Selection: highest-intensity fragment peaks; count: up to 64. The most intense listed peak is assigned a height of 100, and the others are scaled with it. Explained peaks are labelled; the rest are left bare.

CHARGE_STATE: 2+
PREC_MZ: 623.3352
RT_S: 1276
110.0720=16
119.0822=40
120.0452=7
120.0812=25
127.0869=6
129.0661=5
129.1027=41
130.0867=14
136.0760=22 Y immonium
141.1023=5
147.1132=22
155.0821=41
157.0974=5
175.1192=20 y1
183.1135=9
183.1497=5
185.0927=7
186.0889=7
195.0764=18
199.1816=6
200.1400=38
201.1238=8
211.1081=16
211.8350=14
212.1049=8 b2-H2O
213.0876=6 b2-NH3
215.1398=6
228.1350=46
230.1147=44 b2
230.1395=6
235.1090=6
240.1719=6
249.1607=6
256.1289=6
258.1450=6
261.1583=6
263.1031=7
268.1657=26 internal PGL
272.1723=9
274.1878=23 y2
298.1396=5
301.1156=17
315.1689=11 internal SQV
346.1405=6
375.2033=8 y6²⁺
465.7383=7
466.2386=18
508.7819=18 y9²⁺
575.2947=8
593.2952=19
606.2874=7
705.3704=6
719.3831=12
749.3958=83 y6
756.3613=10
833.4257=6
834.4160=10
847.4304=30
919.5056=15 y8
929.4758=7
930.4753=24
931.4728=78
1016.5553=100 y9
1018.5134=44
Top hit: TQPGLPYSQVR
Certainty: almost certain
Competing matches: none close
Backbone bonds with an ion: 5 of 10; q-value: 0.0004; Organism: Homo sapiens; Precursor neutral mass: 1244.656 Da

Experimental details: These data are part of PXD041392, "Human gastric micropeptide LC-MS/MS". Organism(s): Homo sapiens. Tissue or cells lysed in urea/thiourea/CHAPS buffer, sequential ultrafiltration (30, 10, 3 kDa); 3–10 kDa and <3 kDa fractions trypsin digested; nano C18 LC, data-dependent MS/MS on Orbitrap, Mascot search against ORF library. Proteins were digested with trypsin. These are HCD spectra acquired on Orbitrap Fusion Lumos.